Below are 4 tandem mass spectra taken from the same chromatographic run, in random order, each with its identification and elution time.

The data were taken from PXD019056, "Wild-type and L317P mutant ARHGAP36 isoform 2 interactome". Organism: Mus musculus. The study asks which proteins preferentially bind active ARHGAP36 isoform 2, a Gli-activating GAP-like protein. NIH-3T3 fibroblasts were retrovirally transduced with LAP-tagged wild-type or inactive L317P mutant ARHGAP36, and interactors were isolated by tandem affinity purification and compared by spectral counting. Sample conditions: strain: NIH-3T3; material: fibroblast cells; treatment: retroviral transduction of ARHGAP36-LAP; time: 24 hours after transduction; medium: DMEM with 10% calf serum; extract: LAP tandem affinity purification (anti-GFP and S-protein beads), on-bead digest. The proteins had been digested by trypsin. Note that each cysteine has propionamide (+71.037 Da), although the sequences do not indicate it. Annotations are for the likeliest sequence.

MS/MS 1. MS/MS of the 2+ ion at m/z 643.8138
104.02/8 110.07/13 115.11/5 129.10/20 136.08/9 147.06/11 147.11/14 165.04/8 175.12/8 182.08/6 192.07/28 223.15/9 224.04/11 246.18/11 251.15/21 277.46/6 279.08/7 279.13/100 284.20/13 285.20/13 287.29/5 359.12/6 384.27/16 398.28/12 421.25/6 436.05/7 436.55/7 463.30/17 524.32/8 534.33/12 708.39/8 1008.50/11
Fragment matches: 182.08 y1+ +Y | 279.13 y2+ +P | 251.15 b2+ +HI | 463.30 b4+ +IV | 534.33 b5+ +A | 708.39 b6+ +C | 1008.50 b9+ +EGN | 223.15 a2+ | 284.20 IVA internal | 110.07 imm H | 136.08 imm Y
Putative IDs:
* HIIVACEGNPY (confidence 99%)
RT (min): 36.6

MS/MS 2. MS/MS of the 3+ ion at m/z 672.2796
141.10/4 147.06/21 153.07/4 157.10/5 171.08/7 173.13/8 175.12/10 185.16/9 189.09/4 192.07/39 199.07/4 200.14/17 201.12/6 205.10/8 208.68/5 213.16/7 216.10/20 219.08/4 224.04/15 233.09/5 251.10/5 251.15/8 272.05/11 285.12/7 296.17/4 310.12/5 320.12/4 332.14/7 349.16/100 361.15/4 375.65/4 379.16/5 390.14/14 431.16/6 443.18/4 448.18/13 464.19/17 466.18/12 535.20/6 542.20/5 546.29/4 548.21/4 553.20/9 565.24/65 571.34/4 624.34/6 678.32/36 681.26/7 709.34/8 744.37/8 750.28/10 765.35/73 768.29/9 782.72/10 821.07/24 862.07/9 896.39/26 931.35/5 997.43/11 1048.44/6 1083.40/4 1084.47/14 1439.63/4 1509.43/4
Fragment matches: 175.12 y1+ +R | 349.16 y2+ +C | 464.19 y3+ +D | 565.24 y4+ +T | 678.32 y5+ +I | 765.35 y6+ +S | 896.39 y7+ +M | 1084.47 y9+ +ST | 216.10 b2+ +TN | 390.14 b3+ +C | 553.20 b4+ +Y | 681.26 b5+ +Q | 768.29 b6+ +S | 931.35 b7+ +Y | 332.14 y2-NH3+ | 548.21 y4-NH3+ | 199.07 b2-NH3+ | 535.20 b4-H2O+ | 750.28 b6-H2O+ | 171.08 ST-H2O internal | 173.13 SI-CO internal | 189.09 ST internal | 201.12 SI internal | 205.10 TM-CO internal | 219.08 MS internal | 233.09 TM internal | 251.10 SY internal | 320.12 STM internal | 361.15 YQS-H2O internal | 379.16 YQS internal | 466.18 CYQ internal
Putative IDs:
* TNCYQSYSTMSITDCR (confidence 99%)
RT (min): 42.1

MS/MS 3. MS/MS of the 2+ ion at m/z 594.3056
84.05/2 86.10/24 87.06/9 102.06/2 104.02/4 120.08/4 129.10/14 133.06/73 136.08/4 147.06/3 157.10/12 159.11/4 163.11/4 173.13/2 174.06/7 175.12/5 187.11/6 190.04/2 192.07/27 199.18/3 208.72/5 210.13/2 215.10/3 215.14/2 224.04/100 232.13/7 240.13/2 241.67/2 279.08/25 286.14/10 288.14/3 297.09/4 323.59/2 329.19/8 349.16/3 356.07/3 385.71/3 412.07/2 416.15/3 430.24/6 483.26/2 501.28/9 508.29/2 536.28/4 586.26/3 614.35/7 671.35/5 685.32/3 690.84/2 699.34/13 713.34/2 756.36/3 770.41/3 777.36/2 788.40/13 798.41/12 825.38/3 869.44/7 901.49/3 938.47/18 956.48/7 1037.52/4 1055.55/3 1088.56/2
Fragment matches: 133.06 y1+ +N | 232.13 y2+ +V | 536.28 b5+ | 699.34 b6+ +Y | 798.41 b7+ +V | 869.44 b8+ +A | 956.48 b9+ +S | 1055.55 b10+ +V | 215.10 y2-NH3+ | 938.47 b9-H2O+ | 1037.52 b10-H2O+ | 671.35 a6+ | 770.41 a7+ | 286.14 GID internal | 416.15 DHY internal | 86.10 imm L/I | 87.06 imm N | 136.08 imm Y
Putative IDs:
* LGIDHYVASVN (confidence 99%)
RT (min): 41.3

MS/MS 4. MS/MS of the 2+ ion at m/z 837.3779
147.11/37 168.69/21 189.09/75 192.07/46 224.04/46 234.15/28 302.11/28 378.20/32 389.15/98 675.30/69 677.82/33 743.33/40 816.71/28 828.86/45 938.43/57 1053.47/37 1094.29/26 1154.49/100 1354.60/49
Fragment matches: 147.11 y1+ +K | 234.15 y2+ +S | 378.20 y4+ +GS | 938.43 y8+ | 1053.47 y9+ +D | 1154.49 y10+ +T | 1354.60 y12+ +SI | 677.82 y12++ | 743.33 y13++ +M | 189.09 b2+ +ST | 302.11 b3-H2O+ | 389.15 b4-H2O+ | 828.86 precursor-NH3++
Putative IDs:
* STMSITDCRETGSSK (confidence 99%)
RT (min): 21.9